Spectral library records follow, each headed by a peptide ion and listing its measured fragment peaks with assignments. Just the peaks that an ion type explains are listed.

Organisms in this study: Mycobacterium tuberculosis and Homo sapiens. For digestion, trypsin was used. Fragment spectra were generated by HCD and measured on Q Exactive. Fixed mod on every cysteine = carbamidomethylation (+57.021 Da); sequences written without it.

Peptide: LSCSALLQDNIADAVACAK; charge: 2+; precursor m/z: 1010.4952
129.102 100.0 y1-H2O+
133.043 46.6 imm(C(cam))
147.112 39.2 y1+
201.123 29.6 b2+
272.158 35.3 int. SAL
319.106 32.8 int. CSA
343.141 28.8 b3-H2O+
378.180 51.3 y3+
449.216 96.4 y4+
501.211 52.3 b5-H2O+
519.220 53.2 b5+
548.285 36.0 y5+
614.295 32.7 b6-H2O+
619.322 58.5 y6+
632.306 34.2 b6+
734.346 33.5 y7+
805.385 63.0 y8+
1032.511 30.7 y10+
1147.538 57.9 y11+
1258.570 36.9 y12-NH3+
1275.598 60.8 y12+
1388.682 61.9 y13+
1501.763 24.7 y14+
Match confidence: confident, 99%